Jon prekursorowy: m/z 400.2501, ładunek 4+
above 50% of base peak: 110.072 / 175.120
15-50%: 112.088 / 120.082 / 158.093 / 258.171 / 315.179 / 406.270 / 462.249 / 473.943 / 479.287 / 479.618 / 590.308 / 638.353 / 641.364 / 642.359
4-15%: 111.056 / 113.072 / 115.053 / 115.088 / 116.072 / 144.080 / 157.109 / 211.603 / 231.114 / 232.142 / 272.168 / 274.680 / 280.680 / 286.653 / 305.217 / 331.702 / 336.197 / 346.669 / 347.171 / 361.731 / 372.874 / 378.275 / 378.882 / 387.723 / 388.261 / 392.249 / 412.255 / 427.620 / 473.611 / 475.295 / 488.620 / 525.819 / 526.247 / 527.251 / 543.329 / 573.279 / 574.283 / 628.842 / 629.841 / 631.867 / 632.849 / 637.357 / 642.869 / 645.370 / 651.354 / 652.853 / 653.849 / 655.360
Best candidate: (tmtpro)-SRNLTK(tmtpro)DR, probability 0.99
Molecular formula: C55[13C]14H122N18[15N]4O20 | Theoretical neutral mass: 1596.9557 Da | Error: +9.8 ppm | Share of listed intensity explained: 24% | Protein match: Ribonuclease pancreatic (RNASE1, P61823) | Protein positions: 58-65 | Organism: Bos taurus | Neutral mass: 1596.971 Da
What each peak is: 112.09 is imm R-NH3, 157.11 is y1-H2O, 158.09 is y1-NH3, 175.12 is y1, 274.68 is b2²⁺, 305.22 is intact tag, 331.70 is b3²⁺, 361.73 is y3²⁺, 392.25 is b1, 412.26 is y4²⁺, 475.30 is b7³⁺, 525.82 is y6²⁺, 645.37 is b3-NH3

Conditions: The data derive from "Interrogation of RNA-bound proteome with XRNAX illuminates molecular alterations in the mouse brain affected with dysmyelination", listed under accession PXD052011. The analysed material came from Mus musculus. Recorded for this sample: material: whole brain. For digestion, trypsin was used. Instrument = Q Exactive HF-X; fragmentation = HCD.